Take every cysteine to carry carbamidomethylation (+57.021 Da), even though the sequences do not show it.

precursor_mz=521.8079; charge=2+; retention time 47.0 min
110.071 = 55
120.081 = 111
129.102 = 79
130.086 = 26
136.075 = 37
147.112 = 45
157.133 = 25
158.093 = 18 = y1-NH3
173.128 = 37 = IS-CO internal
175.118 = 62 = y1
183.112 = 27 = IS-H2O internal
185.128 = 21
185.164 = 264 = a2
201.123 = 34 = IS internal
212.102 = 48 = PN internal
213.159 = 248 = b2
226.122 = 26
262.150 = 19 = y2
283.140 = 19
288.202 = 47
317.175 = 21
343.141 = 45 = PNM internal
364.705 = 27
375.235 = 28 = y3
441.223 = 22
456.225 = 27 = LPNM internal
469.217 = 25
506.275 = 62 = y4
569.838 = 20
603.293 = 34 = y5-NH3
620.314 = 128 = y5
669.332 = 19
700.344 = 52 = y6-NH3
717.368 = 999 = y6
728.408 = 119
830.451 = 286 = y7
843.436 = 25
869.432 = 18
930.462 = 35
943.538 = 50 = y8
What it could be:
- VLLPNMISR, secure, 99%
Monoisotopic mass: 1041.6005 Da
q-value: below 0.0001

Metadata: The biological material was derived from Mus musculus. Conditions of this sample: material: heart. Proteolysis: trypsin. What were the spectra measured on? Q Exactive.